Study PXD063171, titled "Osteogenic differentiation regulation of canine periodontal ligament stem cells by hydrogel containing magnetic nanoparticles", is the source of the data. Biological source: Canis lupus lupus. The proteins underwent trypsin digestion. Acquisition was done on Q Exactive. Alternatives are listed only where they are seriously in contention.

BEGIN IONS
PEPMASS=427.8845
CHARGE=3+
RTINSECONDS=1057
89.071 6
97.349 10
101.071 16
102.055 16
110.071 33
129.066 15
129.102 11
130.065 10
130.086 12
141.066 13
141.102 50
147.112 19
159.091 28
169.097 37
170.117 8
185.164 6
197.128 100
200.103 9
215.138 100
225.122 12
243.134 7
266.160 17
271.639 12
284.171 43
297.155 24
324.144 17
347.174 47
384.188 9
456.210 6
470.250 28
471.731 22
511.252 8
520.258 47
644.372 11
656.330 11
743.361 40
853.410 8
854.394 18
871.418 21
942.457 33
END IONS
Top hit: ELPAQSWWHK
Confidence: 99%
Not ruled out: -
Modified residues: none
Formula: C61H84N16O15
Mass error: +1.1 ppm
Explained intensity: 79%
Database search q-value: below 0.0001
Order not shown by the fragments: E1-L2
Matched peaks: immonium Q 101.071; a1 102.055; immonium H 110.071; y1-H2O 129.102; y1-NH3 130.086; internal PA-CO 141.102; y1 147.112; immonium W 159.091; internal PA 169.097; internal AQ 200.103; a2 215.138; b2-H2O 225.122; b2 243.134; y2-H2O 266.160; y2 284.171; internal PAQ 297.155; internal WH 324.144; y8(3+) 347.174; internal PAQS 384.188; y3 470.250; y7(2+) 471.731; y8-H2O(2+) 511.252; y8(2+) 520.258; y4 656.330; y5 743.361; y6-H2O 853.410; y6-NH3 854.394; y6 871.418; y7 942.457